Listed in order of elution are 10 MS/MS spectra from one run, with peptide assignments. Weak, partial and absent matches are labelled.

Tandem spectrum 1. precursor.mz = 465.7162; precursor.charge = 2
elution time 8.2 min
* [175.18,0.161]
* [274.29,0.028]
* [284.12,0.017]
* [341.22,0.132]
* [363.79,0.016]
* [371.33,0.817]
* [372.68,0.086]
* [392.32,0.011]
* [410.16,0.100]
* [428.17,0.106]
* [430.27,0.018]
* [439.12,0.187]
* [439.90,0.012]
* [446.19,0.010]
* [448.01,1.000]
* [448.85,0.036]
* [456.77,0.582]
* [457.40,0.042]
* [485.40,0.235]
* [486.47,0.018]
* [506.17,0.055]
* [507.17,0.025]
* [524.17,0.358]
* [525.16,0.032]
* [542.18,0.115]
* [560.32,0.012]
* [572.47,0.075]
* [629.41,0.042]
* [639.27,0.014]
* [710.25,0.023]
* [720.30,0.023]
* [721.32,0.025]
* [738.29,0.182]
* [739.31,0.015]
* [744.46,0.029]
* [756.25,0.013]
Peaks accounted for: 175.18 [y1 +R], 274.29 [y2 +V], 371.33 [y3 +P], 485.40 [y4 +N], 572.47 [y5 +S], 629.41 [y6 +G], 744.46 [y7 +N[Deamidated]], 372.68 [y7²⁺], 446.19 [b5], 560.32 [b6 +N], 284.12 [b3-H2O], 341.22 [b4-H2O], 428.17 [b5-H2O], 542.18 [b6-H2O], 738.29 [b8-H2O], 456.77 [p-H2O²⁺], 486.47 [y4 isotope]
ID: EGN[Deamidated]GSNPVR
Match probability: 0.99
Competing matches: none close
Chemical formula: C36H59N13O16
Intensity explained: 57%
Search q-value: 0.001

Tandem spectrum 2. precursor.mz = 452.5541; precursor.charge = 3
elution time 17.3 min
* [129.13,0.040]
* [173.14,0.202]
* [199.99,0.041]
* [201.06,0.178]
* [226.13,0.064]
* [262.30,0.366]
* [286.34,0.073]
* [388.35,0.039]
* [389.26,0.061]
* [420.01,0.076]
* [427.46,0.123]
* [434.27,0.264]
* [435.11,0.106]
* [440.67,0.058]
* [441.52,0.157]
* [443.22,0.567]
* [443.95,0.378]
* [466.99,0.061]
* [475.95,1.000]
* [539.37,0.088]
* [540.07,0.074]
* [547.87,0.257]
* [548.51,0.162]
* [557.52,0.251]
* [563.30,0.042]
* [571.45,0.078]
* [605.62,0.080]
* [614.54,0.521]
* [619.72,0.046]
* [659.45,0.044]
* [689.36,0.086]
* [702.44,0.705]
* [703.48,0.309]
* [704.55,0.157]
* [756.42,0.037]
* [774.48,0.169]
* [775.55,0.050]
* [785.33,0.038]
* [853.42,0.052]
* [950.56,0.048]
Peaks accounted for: 262.30 [y2 +SR], 434.27 [y4 +GN[Deamidated]], 571.45 [y5 +H], 286.34 [y5²⁺], 756.42 [y7 +GQ], 853.42 [y8 +P], 427.46 [y8²⁺], 950.56 [y9 +P], 475.95 [y9²⁺], 557.52 [y10²⁺ +Y], 614.54 [y11²⁺ +N], 785.33 [b7], 547.87 [b10²⁺ +HGN[Deamidated]], 466.99 [y9-H2O²⁺], 605.62 [y11-H2O²⁺], 226.13 [b2-NH3], 388.35 [b3-H2O], 389.26 [b3-NH3], 435.11 [y4 isotope]
ID: KNYPPGQHGN[Deamidated]SR
Match probability: 0.99
Competing matches: none close
Chemical formula: C57H86N20O19
Intensity explained: 49%
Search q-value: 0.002

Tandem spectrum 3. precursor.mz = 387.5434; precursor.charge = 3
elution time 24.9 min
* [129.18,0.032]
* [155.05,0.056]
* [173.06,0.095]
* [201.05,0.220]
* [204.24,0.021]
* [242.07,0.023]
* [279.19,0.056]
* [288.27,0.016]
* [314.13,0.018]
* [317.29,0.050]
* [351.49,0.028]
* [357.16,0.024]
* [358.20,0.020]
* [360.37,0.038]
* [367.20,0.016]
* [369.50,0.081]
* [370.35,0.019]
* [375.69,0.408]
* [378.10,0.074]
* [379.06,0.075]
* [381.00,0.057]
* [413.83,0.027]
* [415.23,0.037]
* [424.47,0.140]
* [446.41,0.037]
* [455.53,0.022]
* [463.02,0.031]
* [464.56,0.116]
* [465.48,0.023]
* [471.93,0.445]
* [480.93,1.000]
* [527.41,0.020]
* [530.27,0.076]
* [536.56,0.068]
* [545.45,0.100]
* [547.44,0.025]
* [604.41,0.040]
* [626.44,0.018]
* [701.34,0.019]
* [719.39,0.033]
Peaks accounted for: 204.24 [y2 +GK], 317.29 [y3 +L], 446.41 [y4 +E], 547.44 [y5 +T], 604.41 [y6 +G], 719.39 [y7 +N[Deamidated]], 360.37 [y7²⁺], 424.47 [y8²⁺ +K], 480.93 [y9²⁺ +I], 545.45 [y10²⁺ +E], 201.05 [b2 +AE], 279.19 [b5²⁺ +IKN[Deamidated]], 129.18 [y1-H2O], 471.93 [y9-H2O²⁺], 173.06 [a2]
ID: AEIKN[Deamidated]GTELGK
Match probability: 0.99
Competing matches: none close
Chemical formula: C49H85N13O19
Intensity explained: 63%
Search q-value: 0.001

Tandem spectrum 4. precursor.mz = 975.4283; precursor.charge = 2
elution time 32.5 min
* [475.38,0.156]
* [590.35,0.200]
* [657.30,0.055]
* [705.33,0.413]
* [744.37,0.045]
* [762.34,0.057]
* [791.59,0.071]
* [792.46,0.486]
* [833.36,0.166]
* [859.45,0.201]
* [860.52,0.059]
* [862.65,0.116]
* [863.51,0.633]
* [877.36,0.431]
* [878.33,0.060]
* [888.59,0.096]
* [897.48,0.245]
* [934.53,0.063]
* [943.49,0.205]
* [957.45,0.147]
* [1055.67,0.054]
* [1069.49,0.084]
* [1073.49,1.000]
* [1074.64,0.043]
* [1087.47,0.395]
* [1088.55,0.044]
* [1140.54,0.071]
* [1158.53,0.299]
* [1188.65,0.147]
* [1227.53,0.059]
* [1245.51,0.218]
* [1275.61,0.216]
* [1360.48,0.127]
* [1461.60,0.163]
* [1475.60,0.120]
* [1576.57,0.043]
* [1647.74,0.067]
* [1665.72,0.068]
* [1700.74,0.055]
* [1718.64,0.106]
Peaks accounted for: 475.38 [y5], 590.35 [y6 +D], 705.33 [y7 +N[Deamidated]], 792.46 [y8 +S], 863.51 [y9 +A], 1073.49 [y11 +PI], 1188.65 [y12 +D], 1275.61 [y13 +S], 1461.60 [y15 +GE], 1665.72 [y17 +GM[Oxidation]], 833.36 [y17²⁺], 897.48 [y18²⁺ +Q], 762.34 [b8], 877.36 [b9 +D], 1087.47 [b11 +PI], 1158.53 [b12 +A], 1245.51 [b13 +S], 1360.48 [b14 +N[Deamidated]], 1475.60 [b15 +D], 1576.57 [b16 +T], 1718.64 [b18 +AA], 1055.67 [y11-H2O], 888.59 [y18-H2O²⁺], 657.30 [b7-H2O], 744.37 [b8-H2O], 859.45 [b9-H2O], 957.45 [b10-NH3], 1069.49 [b11-H2O], 1140.54 [b12-H2O], 1227.53 [b13-H2O], 1700.74 [b18-H2O], 860.52 [b9-H2O isotope], 878.33 [b9 isotope], 1074.64 [y11 isotope], 1088.55 [b11 isotope]
ID: GVQGM[Oxidation]GESDPIASN[Deamidated]DTAAGR
Match probability: 0.99
Competing matches: none close
Chemical formula: C76H124N24O34S
Intensity explained: 93%
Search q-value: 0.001

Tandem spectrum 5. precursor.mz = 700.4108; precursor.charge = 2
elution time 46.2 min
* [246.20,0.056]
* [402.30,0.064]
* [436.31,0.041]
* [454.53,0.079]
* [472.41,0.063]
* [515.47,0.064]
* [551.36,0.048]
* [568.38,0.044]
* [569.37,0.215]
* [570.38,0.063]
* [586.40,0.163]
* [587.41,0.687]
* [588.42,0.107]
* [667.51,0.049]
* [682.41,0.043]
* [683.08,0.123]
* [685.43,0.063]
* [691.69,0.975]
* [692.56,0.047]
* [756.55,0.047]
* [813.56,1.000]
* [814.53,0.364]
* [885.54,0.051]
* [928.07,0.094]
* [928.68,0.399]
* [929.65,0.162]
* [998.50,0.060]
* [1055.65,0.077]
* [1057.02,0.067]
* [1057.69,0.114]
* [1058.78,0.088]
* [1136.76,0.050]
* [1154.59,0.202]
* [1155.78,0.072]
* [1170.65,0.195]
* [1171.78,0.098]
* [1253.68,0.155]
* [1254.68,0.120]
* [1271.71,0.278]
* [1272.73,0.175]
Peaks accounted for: 246.20 [y2 +VK], 402.30 [y4 +GV], 515.47 [y5 +L], 586.40 [y6 +A], 685.43 [y7 +V], 756.55 [y8 +A], 813.56 [y9 +G], 928.68 [y10 +N[Deamidated]], 1057.69 [y11 +E], 1170.65 [y12 +L], 1271.71 [y13 +T], 472.41 [b4], 587.41 [b5 +N[Deamidated]], 885.54 [b9], 998.50 [b10 +L], 1055.65 [b11 +G], 1154.59 [b12 +V], 1253.68 [b13 +V], 568.38 [y6-H2O], 667.51 [y7-H2O], 1136.76 [b12-H2O], 569.37 [b5-H2O or y6-NH3], 691.69 [p-H2O²⁺], 588.42 [b5 isotope], 929.65 [y10 isotope], 1058.78 [y11 isotope], 1155.78 [b12 isotope], 1171.78 [y12 isotope], 1254.68 [b13 isotope], 1272.73 [y13 isotope]
ID: KTLEN[Deamidated]GAVALGVVK
Match probability: 0.99
Competing matches: none close
Chemical formula: C62H110N16O20
Intensity explained: 86%
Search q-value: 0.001

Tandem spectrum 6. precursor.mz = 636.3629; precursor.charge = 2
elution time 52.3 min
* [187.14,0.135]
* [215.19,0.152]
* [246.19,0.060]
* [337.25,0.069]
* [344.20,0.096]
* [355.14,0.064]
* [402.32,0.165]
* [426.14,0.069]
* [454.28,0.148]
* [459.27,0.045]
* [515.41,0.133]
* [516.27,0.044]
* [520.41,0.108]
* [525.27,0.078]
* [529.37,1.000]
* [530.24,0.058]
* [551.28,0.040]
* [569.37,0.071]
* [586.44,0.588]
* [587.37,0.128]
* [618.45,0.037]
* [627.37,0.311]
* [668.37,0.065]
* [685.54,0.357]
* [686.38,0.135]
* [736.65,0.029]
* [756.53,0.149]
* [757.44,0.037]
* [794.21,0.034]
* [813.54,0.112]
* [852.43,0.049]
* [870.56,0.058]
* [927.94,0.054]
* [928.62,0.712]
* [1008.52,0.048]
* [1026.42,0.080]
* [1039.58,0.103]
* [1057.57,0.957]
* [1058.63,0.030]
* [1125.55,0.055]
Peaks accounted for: 246.19 [y2 +VK], 402.32 [y4 +GV], 515.41 [y5 +L], 586.44 [y6 +A], 685.54 [y7 +V], 756.53 [y8 +A], 813.54 [y9 +G], 928.62 [y10 +N[Deamidated]], 1057.57 [y11 +E], 529.37 [y11²⁺], 215.19 [b2 +TL], 344.20 [b3 +E], 459.27 [b4 +N[Deamidated]], 516.27 [b5 +G], 686.38 [b7 +AV], 757.44 [b8 +A], 870.56 [b9 +L], 1125.55 [b12 +GVV], 1039.58 [y11-H2O], 520.41 [y11-H2O²⁺], 668.37 [b7-H2O], 852.43 [b9-H2O], 1008.52 [b11-H2O], 187.14 [a2], 627.37 [p-H2O²⁺], 1058.63 [y11 isotope]
ID: TLEN[Deamidated]GAVALGVVK
Match probability: 0.99
Competing matches: none close
Chemical formula: C56H98N14O19
Intensity explained: 86%
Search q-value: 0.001

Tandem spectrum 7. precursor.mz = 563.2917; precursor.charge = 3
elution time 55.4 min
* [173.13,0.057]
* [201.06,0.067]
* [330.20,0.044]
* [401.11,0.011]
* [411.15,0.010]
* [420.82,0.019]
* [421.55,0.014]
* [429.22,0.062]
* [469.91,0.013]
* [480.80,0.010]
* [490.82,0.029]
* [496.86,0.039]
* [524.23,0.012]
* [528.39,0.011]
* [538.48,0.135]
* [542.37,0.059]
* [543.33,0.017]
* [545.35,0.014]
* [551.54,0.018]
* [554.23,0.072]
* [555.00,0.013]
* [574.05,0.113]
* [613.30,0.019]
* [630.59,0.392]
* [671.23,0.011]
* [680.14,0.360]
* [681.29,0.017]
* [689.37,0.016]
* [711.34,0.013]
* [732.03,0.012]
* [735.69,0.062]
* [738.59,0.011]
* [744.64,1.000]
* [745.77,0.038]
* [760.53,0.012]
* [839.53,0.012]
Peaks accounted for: 538.48 [y10²⁺], 574.05 [y11²⁺ +A], 630.59 [y12²⁺ +I], 680.14 [y13²⁺ +V], 744.64 [y14²⁺ +E], 496.86 [y14³⁺], 201.06 [b2 +SL], 330.20 [b3 +E], 429.22 [b4 +V], 542.37 [b5 +I], 173.13 [a2], 543.33 [b5 isotope]
ID: SLEVIAN[Deamidated]SLAGFNHSK
Match probability: 0.98
Competing matches: none close
Chemical formula: C74H118N20O25
Intensity explained: 83%
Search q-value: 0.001

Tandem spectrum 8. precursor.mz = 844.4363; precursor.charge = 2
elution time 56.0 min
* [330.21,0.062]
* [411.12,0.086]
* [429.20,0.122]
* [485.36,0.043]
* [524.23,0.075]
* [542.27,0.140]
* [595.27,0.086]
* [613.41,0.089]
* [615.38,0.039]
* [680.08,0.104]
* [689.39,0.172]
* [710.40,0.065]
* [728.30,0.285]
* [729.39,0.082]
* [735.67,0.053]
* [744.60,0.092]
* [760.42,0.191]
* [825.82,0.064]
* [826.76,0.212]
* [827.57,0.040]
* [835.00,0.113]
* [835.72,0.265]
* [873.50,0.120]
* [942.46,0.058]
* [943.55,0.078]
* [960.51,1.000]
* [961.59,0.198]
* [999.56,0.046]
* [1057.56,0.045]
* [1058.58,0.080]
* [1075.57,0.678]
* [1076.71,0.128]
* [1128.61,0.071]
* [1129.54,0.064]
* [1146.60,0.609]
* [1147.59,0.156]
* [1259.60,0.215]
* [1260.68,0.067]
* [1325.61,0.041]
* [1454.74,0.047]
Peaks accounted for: 485.36 [y4], 689.39 [y6 +GF], 760.42 [y7 +A], 873.50 [y8 +L], 960.51 [y9 +S], 1075.57 [y10 +N[Deamidated]], 1146.60 [y11 +A], 1259.60 [y12 +I], 680.08 [y13²⁺ +V], 744.60 [y14²⁺ +E], 330.21 [b3 +SLE], 429.20 [b4 +V], 542.27 [b5 +I], 613.41 [b6 +A], 728.30 [b7 +N[Deamidated]], 999.56 [b10 +SLA], 1454.74 [b14], 615.38 [y5-NH3], 942.46 [y9-H2O], 943.55 [y9-NH3], 1057.56 [y10-H2O], 1058.58 [y10-NH3], 1128.61 [y11-H2O], 411.12 [b4-H2O], 524.23 [b5-H2O], 595.27 [b6-H2O], 710.40 [b7-H2O], 835.72 [p-H2O²⁺], 729.39 [b7 isotope], 961.59 [y9 isotope], 1076.71 [y10 isotope], 1147.59 [y11 isotope], 1260.68 [y12 isotope]
ID: SLEVIAN[Deamidated]SLAGFNHSK
Match probability: 0.99
Competing matches: none close
Chemical formula: C74H118N20O25
Intensity explained: 91%
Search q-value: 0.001

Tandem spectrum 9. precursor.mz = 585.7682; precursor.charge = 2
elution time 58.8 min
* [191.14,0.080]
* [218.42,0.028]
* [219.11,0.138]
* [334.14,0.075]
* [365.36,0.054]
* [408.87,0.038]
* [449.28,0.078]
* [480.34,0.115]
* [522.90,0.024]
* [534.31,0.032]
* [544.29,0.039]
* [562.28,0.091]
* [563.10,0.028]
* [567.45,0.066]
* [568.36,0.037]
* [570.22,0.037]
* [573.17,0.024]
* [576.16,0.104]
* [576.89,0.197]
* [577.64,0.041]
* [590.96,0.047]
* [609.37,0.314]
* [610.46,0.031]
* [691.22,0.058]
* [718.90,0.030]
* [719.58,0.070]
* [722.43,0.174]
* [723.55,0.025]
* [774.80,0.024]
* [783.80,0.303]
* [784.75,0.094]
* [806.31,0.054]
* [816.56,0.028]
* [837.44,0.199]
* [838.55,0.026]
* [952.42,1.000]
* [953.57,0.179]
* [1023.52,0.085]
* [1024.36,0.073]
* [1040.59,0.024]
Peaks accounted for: 365.36 [y3 +FAK], 480.34 [y4 +D], 609.37 [y5 +E], 722.43 [y6 +L], 837.44 [y7 +D], 952.42 [y8 +N[Deamidated]], 1023.52 [y9 +A], 219.11 [b2 +FA], 334.14 [b3 +N[Deamidated]], 449.28 [b4 +D], 562.28 [b5 +L], 691.22 [b6 +E], 806.31 [b7 +D], 544.29 [b5-H2O], 191.14 [a2], 534.31 [a5], 576.89 [p-H2O²⁺], 563.10 [b5 isotope], 610.46 [y5 isotope], 723.55 [y6 isotope], 838.55 [y7 isotope], 953.57 [y8 isotope]
ID: FAN[Deamidated]DLEDFAK
Match probability: 0.99
Competing matches: none close
Chemical formula: C53H75N11O19
Intensity explained: 74%
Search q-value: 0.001

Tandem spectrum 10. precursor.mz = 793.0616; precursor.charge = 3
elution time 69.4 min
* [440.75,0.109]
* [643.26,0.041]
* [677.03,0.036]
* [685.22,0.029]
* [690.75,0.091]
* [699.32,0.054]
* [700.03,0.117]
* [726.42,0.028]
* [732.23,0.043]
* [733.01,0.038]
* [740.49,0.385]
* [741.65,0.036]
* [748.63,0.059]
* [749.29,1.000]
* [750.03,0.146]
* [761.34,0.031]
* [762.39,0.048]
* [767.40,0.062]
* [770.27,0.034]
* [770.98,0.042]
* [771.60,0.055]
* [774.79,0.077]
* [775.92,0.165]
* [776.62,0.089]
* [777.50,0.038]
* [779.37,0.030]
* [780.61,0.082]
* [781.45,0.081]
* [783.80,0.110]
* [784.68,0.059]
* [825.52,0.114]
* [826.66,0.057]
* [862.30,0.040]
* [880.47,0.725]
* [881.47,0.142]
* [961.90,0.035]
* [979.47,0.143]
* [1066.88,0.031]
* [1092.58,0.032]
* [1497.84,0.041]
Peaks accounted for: 726.42 [y6], 880.47 [y8 +PG], 440.75 [y8²⁺], 979.47 [y9 +V], 1092.58 [y10 +L], 761.34 [y14²⁺], 700.03 [b12²⁺], 1497.84 [b13 +V], 749.29 [b13²⁺], 862.30 [y8-H2O], 690.75 [b12-H2O²⁺], 740.49 [b13-H2O²⁺], 881.47 [y8 isotope]
ID: HLQTYVNNLN[Deamidated]SLVPGTEYEGK
Match probability: 0.35
Competing matches: HLQTYVNN[Deamidated]LNSLVPGTEYEGK (0.35); HLQTYVN[Deamidated]NLNSLVPGTEYEGK (0.10)

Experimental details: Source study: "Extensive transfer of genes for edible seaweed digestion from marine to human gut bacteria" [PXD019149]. Species: Bacteroides thetaiotaomicron. Bacteroides thetaiotaomicron strain 3731 was grown on seaweed-derived carrageenan or galactose as the sole carbon source, in triplicate. Soluble, secreted and membrane proteomes were enriched and analysed by LC-MS/MS to find proteins used in seaweed polysaccharide degradation. Sample conditions: strain: 3731. The proteins underwent trypsin digestion. Acquisition: CID on LTQ Orbitrap Classic. Fragments were measured at unit resolution, so match them within 0.5 m/z.